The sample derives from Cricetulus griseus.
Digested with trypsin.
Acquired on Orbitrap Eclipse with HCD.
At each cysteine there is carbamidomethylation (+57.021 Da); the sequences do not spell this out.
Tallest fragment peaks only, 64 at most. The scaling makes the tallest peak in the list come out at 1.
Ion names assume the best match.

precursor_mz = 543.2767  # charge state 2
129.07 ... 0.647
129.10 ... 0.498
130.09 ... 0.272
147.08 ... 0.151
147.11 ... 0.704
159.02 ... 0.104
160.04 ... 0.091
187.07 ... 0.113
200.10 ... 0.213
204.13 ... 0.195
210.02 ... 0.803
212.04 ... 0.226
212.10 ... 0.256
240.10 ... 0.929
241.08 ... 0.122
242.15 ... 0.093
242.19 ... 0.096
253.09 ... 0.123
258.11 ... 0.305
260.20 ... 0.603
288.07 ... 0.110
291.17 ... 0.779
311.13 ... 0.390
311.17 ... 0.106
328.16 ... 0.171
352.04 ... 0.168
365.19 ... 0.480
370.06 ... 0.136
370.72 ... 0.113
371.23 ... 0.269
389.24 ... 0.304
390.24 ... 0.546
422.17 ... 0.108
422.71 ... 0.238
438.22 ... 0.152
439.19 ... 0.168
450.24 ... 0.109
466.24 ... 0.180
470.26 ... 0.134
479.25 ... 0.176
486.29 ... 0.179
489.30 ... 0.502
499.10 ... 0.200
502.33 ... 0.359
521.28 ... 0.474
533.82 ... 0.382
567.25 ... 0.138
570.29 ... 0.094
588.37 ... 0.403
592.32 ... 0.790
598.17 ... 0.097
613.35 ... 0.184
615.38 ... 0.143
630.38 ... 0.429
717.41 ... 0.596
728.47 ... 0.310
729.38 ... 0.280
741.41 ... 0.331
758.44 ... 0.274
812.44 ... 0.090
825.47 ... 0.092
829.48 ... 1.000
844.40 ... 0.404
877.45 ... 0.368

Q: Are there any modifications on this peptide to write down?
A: No, there is none to report.

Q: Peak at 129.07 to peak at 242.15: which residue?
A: Observed 113.08, residue mass 113.08, matched to leucine or isoleucine (L/I).

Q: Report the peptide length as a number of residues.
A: The peptide is 11 residues long.

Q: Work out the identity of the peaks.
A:
mz,ion
129.07,b(2)
242.15,b(3)
365.19,y(7)++
422.71,y(8)++
450.24,y(4)
479.25,y(9)++
521.28,y(5)
592.32,y(6)
729.38,y(7)
844.40,y(8)

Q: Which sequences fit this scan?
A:
1. GAIDHAAAFGR: 99%
Probable co-eluting peptide: EQAQQIELK/2 at m/z 543.79, with y(1) 147.11, b(2) 258.11, y(2) 260.20, y(3) 389.24, y(4) 502.33, y(5) 630.38, y(6) 758.44, y(7) 829.48